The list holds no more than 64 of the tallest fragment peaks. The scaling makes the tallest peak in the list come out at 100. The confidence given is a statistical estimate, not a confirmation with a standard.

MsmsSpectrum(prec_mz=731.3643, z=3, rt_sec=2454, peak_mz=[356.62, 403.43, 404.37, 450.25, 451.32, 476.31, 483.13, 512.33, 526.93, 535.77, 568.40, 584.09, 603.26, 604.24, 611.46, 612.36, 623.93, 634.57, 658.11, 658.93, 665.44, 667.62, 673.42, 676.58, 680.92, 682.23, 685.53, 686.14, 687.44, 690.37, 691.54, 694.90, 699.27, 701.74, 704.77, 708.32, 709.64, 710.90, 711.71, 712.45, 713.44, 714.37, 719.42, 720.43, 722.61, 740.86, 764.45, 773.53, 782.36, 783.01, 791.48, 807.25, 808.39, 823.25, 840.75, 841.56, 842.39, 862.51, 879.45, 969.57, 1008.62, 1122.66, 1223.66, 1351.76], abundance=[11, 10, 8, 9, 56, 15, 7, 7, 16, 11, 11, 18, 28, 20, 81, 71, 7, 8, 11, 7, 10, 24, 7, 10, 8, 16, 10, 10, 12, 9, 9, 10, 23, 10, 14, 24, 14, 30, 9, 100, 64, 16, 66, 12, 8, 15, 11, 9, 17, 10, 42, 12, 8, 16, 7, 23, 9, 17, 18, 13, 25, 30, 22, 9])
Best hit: [+304.2071]-VSIC[+57.0215]DENTQETC[+57.0215]K[+304.2071], probability 99%
Modifications: a TMTpro tag on the N-terminus, carbamidomethylation on C4, carbamidomethylation on C12 and a TMTpro tag on K13; Monoisotopic mass: 2191.0746 Da; Explained intensity: 41%; Bond coverage: 9 of 12; From protein: DNA helicase B (HELB, Q8NG08); Organism: Homo sapiens; Precursor neutral mass: 2191.071 Da
Interpreted peaks: y1 (451.32); y2 (611.46); y3 (712.45); y4 (841.56); y5 (969.57); y6²⁺ (535.77); b4 (764.45); b5 (879.45); b6 (1008.62); b7 (1122.66); b8 (1223.66); b9 (1351.76); b9²⁺ (676.58); b10²⁺ (740.86); b11²⁺ (791.48); b9-H2O²⁺ (667.62); b12-H2O²⁺ or b5-NH3 (862.51); y4 M+1 (842.39)

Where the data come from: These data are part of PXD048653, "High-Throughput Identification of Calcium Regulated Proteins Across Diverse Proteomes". The sample material stems from Homo sapiens. The sample: strain: HEK293T; material: cell lysate, soluble fraction after heating; treatment: thermal gradient 42-62 °C (PISA); fraction: 2. The protease used was trypsin. Spectra were acquired by CID fragmentation; the instrument was Orbitrap Eclipse. Fragments were measured at unit resolution, so match them within 0.5 m/z.